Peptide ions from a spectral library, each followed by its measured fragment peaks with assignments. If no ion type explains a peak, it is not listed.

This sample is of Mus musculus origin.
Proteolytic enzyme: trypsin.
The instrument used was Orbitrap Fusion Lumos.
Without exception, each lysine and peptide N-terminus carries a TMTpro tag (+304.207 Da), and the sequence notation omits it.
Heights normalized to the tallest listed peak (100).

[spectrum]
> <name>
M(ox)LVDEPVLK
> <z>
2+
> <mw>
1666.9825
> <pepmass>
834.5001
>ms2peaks
305.214 (int. 29) intact tag
441.198 (int. 5) VDEP internal
451.319 (int. 76) y1
452.249 (int. 25) b1
501.335 (int. 25) b2-64
537.340 (int. 5) a2
564.403 (int. 50) y2
565.333 (int. 16) b2
600.402 (int. 27) b3-64
663.471 (int. 6) y3
664.402 (int. 14) b3
715.429 (int. 67) b4-64
760.524 (int. 100) y4
779.429 (int. 24) b4
844.471 (int. 46) b5-64
871.552 (int. 15) y5-18
889.566 (int. 42) y5
908.469 (int. 30) b5
941.527 (int. 6) b6-64
1004.592 (int. 34) y6
1040.592 (int. 21) b7-64
1103.658 (int. 15) y7
1104.591 (int. 9) b7
1153.678 (int. 17) b8-64
1216.746 (int. 8) y8
1217.679 (int. 8) b8
ID confidence: 0.99

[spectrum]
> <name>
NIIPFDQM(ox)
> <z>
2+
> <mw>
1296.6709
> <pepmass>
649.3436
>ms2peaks
120.080 (int. 3) imm F
166.052 (int. 28) y1
217.133 (int. 11) PF-28 internal
244.092 (int. 10) DQ internal
245.128 (int. 12) PF internal
276.100 (int. 12) y2-18
294.111 (int. 8) y2
305.213 (int. 4) intact tag
360.154 (int. 15) PFD internal
391.127 (int. 2) y3-18
391.160 (int. 3) FDQ internal
391.262 (int. 3) a1
392.111 (int. 5) y3-17
409.137 (int. 5) y3
419.256 (int. 52) b1
488.213 (int. 10) PFDQ internal
504.345 (int. 28) a2
532.340 (int. 100) b2
556.206 (int. 2) y4
589.262 (int. 6) y5-64
617.430 (int. 15) a3
628.395 (int. 2) b3-17
635.248 (int. 3) y5-18
645.424 (int. 82) b3
653.258 (int. 16) y5
742.473 (int. 2) b4
889.543 (int. 5) b5
1004.567 (int. 6) b6
ID confidence: 0.99